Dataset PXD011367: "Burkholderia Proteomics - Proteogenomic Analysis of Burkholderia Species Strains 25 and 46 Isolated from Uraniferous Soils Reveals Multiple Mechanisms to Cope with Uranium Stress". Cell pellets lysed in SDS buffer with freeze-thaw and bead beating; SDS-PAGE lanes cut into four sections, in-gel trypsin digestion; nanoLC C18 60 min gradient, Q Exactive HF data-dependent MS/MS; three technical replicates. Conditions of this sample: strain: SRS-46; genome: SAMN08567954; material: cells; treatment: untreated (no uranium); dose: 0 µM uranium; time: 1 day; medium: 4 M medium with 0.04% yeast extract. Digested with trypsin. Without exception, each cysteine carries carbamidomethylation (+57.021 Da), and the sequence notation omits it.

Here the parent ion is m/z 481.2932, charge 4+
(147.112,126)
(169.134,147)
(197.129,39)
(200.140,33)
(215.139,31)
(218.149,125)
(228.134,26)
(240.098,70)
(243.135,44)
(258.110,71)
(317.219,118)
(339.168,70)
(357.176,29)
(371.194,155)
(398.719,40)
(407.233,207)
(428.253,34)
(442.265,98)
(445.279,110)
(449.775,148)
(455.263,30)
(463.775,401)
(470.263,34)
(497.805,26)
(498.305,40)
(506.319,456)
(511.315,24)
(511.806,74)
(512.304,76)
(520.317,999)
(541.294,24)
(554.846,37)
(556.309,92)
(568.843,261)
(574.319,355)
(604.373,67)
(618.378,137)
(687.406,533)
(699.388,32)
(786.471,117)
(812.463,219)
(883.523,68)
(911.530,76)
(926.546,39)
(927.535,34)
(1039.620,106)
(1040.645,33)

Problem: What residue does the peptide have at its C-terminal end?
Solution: K, lysine.

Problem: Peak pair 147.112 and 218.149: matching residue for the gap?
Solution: The two peaks differ by 71.037; this matches alanine (A), residue mass 71.037.

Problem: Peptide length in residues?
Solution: 17 residues long.

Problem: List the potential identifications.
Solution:
- KVSNIRDLLPVLEQVAK 0.99

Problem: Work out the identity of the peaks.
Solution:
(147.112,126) y1
(169.134,147) PV-CO internal
(197.129,39) PV internal
(200.140,33) y2-H2O
(215.139,31) LE-CO internal
(218.149,125) y2
(228.134,26) NI internal
(240.098,70) EQ-H2O internal
(243.135,44) LE internal
(258.110,71) EQ internal
(317.219,118) y3
(339.168,70) EQV-H2O internal
(357.176,29) EQV internal
(371.194,155) LEQ internal
(398.719,40) b7-NH3++
(407.233,207) b7++
(428.253,34) y4-NH3
(442.265,98) y8++
(445.279,110) y4
(449.775,148) n/a
(455.263,30) b8-NH3++
(463.775,401) b8++
(470.263,34) VLEQ internal
(497.805,26) n/a
(498.305,40) IRDL internal
(506.319,456) n/a
(511.315,24) b9-H2O++
(511.806,74) b9-NH3++
(512.304,76) b9-NH3++ 13C
(520.317,999) b9++
(541.294,24) n/a
(554.846,37) n/a
(556.309,92) y5-H2O
(568.843,261) b10++
(574.319,355) y5
(604.373,67) n/a
(618.378,137) b11++
(687.406,533) y6
(699.388,32) n/a
(786.471,117) y7
(812.463,219) n/a
(883.523,68) y8
(911.530,76) n/a
(926.546,39) b8
(927.535,34) n/a
(1039.620,106) b9
(1040.645,33) n/a